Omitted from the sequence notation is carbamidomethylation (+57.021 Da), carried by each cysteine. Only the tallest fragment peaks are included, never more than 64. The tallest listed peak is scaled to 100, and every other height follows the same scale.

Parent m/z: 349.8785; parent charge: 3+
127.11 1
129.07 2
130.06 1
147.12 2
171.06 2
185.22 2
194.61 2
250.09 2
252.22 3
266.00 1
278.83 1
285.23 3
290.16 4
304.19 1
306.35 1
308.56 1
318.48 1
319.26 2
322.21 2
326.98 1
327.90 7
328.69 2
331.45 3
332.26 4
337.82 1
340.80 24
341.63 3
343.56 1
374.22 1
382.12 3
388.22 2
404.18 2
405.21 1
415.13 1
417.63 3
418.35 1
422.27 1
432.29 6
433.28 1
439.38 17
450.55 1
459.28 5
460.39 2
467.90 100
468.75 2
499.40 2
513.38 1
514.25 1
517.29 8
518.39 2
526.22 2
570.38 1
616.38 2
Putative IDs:
#1 IGNFVEIKK [near certain]
Modified residues: none; Formula: C49H82N12O13; Cleavages seen: 6 of 8; Source protein: Bifunctional protein GlmU (glmU, P14192); Protein positions: 344-352; Protein's organism: Bacillus subtilis; Precursor neutral mass: 1046.614 Da
Assignments:
b2 171.06
b3 285.23
y6^2 382.12
y3 388.22
b4 432.29
b4+i 433.28
y7^2 439.38
y8^2 467.90
y4 517.29
y4+i 518.39

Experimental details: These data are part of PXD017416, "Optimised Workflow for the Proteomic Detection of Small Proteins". Organism(s): Bacillus subtilis subsp. subtilis str. 168. Recorded for this sample: strain: 168 trp+; material: cells; extract: Lys-C digest; method: LTQ Orbitrap Elite, CID. These are CID spectra. The fragment scans are low resolution (about ±0.5 m/z).